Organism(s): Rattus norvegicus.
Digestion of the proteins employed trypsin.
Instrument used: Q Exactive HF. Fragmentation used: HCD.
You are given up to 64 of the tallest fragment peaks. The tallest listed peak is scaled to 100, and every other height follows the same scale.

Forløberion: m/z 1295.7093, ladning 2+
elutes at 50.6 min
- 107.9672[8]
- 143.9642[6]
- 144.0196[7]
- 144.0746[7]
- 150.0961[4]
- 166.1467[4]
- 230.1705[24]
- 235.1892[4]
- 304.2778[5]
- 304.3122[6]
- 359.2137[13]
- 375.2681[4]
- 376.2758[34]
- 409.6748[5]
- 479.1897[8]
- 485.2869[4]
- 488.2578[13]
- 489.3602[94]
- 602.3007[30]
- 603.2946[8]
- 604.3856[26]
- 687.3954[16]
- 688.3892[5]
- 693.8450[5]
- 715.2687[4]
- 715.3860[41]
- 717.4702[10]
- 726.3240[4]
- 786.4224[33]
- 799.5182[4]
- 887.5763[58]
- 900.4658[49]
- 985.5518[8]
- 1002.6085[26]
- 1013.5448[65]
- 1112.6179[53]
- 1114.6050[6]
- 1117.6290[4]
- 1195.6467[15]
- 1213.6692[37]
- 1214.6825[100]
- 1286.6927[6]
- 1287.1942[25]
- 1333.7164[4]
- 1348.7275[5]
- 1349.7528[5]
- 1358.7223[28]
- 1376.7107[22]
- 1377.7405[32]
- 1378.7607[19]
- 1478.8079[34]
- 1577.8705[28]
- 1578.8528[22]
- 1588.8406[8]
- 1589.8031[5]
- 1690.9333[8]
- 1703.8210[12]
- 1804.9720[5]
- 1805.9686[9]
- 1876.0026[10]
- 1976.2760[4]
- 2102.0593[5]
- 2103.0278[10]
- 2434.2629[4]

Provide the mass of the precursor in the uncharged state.
Using (m/z − 1.00728) × 2, the mass is 2589.404 Da.

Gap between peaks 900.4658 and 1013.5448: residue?
Taking the difference yields 113.0790, in agreement with leucine or isoleucine (L/I), residue mass 113.0841.

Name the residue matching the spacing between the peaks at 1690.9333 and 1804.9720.
A gap of 114.0387 fits asparagine (N), residue mass 114.0429.

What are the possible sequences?
[TMT6plex]-EENIANIVTYPDDGLIDLK[TMT6plex]
Confidence in the match: very high
Alternatives: nothing close

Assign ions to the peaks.
- 230.1705: cleaved tag
- 359.2137: b1
- 376.2758: y1
- 488.2578: b2
- 489.3602: y2
- 602.3007: b3
- 604.3856: y3
- 715.3860: b4
- 717.4702: y4
- 786.4224: b5
- 887.5763: y6
- 900.4658: b6
- 985.5518: a7
- 1002.6085: y7
- 1013.5448: b7
- 1112.6179: b8
- 1117.6290: y8
- 1195.6467: b9-H2O
- 1213.6692: b9
- 1214.6825: y9
- 1286.6927: p-H2O²⁺
- 1287.1942: p-NH3²⁺
- 1348.7275: a10
- 1358.7223: b10-H2O
- 1376.7107: b10
- 1377.7405: y10
- 1478.8079: y11
- 1577.8705: y12
- 1690.9333: y13
- 1703.8210: b13
- 1804.9720: y14
- 1805.9686: y14 M+1
- 1876.0026: y15
- 2102.0593: b17

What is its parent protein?
Sodium/potassium-transporting ATPase subunit beta-3 (Atp1b3, Q63377), residues 195 to 213 (not unique: other genes encoding it, 1).

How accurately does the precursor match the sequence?
Theoretical m/z = 1295.7044, thus error = +3.7 ppm.